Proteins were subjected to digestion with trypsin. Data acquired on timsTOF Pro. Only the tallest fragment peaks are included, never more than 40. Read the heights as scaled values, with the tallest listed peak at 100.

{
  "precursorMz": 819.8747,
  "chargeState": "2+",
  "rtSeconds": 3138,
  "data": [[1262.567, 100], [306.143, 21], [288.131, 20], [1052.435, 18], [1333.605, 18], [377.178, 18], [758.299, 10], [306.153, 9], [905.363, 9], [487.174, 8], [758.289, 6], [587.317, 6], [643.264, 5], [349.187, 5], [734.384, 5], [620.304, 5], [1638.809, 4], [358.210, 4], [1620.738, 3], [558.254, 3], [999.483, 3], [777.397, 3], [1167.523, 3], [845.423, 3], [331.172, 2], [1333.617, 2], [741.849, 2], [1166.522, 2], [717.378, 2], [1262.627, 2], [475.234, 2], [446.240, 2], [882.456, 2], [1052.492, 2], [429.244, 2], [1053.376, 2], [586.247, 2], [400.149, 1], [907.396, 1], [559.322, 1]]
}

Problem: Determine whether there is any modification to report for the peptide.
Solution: No modification to report.

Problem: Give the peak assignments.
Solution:
y3: 400.149
y4: 487.174
y5: 586.247
y6: 643.264
y7: 758.299
y8: 905.363
y9: 1052.435
y11: 1262.567
y12: 1333.605
b3: 306.143
b4: 377.178
b6: 587.317
b7: 734.384
b3-H2O: 288.131
a4: 349.187
a6: 559.322
internal PLF: 358.210
internal PLFFD: 620.304

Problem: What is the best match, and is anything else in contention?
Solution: ASFAPLFFDGVSHDE
Conf.: almost certain

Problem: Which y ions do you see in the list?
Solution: y3, y4, y5, y6, y7, y8, y9, y11 and y12.

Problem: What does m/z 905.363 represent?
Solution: The signal at m/z 905.363 corresponds to y8, namely the last 8 residues (FDGVSHDE), charge 1+.